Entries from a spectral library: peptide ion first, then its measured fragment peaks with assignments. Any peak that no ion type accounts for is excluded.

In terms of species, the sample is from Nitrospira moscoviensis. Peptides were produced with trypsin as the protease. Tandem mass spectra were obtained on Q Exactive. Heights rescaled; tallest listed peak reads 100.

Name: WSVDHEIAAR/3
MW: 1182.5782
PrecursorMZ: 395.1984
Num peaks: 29
84.045 11 imm. E-H2O
86.097 51 imm. L/I
102.055 19 imm. E
110.071 71 imm. H
112.087 8 imm. R-NH3
158.092 11 y1-NH3
159.091 100 imm. W
159.111 46 internal SV-CO
175.118 45 y1
187.107 8 internal SV
225.098 6 internal DH-CO
229.129 9 y2-NH3
246.155 6 y2
253.092 17 internal DH
267.108 8 internal HE
300.166 6 y3-NH3
317.192 36 y3
348.691 35 y6++
382.134 9 internal DHE
397.198 15 y7-H2O++
406.203 19 y7++
430.275 43 y4
439.194 5 internal SVDH
490.248 9 y9-H2O++
499.255 11 y9++
541.304 6 y5-H2O
559.317 53 y5
696.374 18 y6
811.404 14 y7
Est. probability: 0.99

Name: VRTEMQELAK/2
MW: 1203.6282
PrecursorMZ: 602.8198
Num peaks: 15
84.045 12 imm. E-H2O
84.081 98 imm. K-NH3
86.097 98 imm. L/I
101.071 16 imm. Q
102.055 24 imm. E
112.086 15 imm. R-NH3
129.102 92 y1-H2O
130.086 62 y1-NH3
147.112 100 y1
218.149 51 y2
617.309 19 b5
745.355 34 b6
874.397 89 b7
987.477 30 b8
1058.509 21 b9
Est. probability: 0.99

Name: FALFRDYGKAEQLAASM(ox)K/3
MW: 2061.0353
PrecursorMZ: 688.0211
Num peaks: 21
147.113 40 y1
191.119 91 a2
219.113 100 b2
230.150 20 y2-CH4SO
294.148 23 y2
317.183 26 y3-CH4SO
332.198 18 b3
381.181 25 y3
388.221 25 y4-CH4SO
452.220 19 y4
459.257 45 y5-CH4SO
523.256 36 y5
572.341 34 y6-CH4SO
576.305 21 b10-H2O++
585.311 24 b10++
636.341 20 y6
750.393 43 b6
900.483 16 y9-CH4SO
913.477 19 y16-H2O++
970.481 37 b8
1098.579 29 b9
Est. probability: 0.99

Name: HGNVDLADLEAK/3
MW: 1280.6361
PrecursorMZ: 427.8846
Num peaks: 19
110.071 43 imm. H
129.102 60 y1-H2O
130.085 15 y1-NH3
147.112 38 y1
195.087 34 b2
201.122 60 y2-NH3
218.148 64 y2
291.117 18 b3-H2O
300.155 25 internal DLA
309.129 52 b3
358.159 21 internal DLE
380.200 17 a4
408.199 51 b4
460.272 23 y4
523.222 100 b5
568.267 29 b11++
575.296 40 y5
636.298 18 b6
646.337 27 y6
Est. probability: 0.99

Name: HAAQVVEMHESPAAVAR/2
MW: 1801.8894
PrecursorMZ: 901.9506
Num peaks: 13
175.119 30 y1
181.107 33 a2
209.103 100 b2
262.129 34 b3-H2O
280.141 37 b3
507.269 27 b5
671.380 29 y7
833.431 28 y16++
937.484 46 y9
1068.520 32 y10
1197.564 57 y11
1296.639 62 y12
1395.699 44 y13
Est. probability: 0.99

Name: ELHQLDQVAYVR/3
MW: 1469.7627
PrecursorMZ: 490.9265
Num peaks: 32
102.055 5 a1
110.071 23 imm. H
112.087 3 imm. R-NH3
136.075 31 imm. Y
158.091 8 y1-NH3
175.118 44 y1
207.112 15 internal AY-CO
215.138 6 a2
219.130 3 y3++
235.107 13 internal AY
235.142 9 internal YV-CO
244.091 4 internal DQ
251.148 4 internal LH
257.159 19 y2-NH3
263.138 4 internal YV
266.124 14 internal HQ
274.186 19 y2
359.677 7 b6-H2O++
362.180 15 b3-H2O
379.206 13 internal LHQ
380.191 15 b3
420.222 7 y3-NH3
437.249 43 y3
494.232 8 internal HQLD
508.289 100 y4
603.323 14 b5-H2O
607.354 27 y5
621.334 7 b5
736.357 15 b6
846.397 4 b7-H2O
847.381 4 b7-NH3
864.415 14 b7
Est. probability: 0.99